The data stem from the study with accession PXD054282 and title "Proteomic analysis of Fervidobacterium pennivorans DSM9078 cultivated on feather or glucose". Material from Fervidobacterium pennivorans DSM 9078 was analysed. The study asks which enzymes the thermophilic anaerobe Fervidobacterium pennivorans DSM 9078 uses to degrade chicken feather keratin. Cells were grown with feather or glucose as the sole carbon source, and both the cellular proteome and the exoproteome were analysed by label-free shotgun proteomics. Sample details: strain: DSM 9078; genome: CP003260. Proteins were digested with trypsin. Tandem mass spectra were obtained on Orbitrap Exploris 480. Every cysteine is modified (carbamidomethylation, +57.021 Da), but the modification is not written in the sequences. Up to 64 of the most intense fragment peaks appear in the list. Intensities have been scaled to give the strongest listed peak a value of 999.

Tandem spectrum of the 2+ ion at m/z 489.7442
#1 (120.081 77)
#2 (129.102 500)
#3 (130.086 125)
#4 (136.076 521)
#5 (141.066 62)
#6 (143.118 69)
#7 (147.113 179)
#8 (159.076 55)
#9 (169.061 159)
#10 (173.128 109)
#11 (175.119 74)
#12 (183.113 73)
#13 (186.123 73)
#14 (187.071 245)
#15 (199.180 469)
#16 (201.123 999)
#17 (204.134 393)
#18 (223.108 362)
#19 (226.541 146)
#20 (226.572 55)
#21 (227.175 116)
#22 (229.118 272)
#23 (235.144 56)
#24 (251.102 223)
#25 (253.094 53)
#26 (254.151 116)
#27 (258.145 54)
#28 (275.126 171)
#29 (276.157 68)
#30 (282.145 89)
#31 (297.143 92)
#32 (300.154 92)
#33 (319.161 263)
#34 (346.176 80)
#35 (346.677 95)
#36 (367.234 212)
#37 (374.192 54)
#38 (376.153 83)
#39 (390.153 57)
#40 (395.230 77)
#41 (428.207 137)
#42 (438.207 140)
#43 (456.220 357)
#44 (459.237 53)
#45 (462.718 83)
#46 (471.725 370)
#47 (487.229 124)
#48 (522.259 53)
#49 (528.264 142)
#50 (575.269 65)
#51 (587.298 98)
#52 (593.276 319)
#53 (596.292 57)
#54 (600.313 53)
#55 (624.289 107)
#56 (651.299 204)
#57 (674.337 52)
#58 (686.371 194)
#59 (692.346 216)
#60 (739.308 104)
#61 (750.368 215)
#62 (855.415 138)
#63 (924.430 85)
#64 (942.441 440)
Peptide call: DLVEM[+15.9949]VEK, probability 0.99
PTMs: oxidation on M5
Theoretical neutral mass: 977.4739 Da
Explained intensity: 26%
From protein: Uncharacterized stress-induced protein (Ferpe_1961, H9UER6)
Position in protein: 156-163
Fragment matches: 201.12 a2, 129.10 y1-H2O, 229.12 b2, 750.37 y6, 651.30 y5, 686.37 y6-CH4SO, 147.11 y1, 130.09 y1-NH3, 276.16 y2, 258.15 y2-H2O, 522.26 y4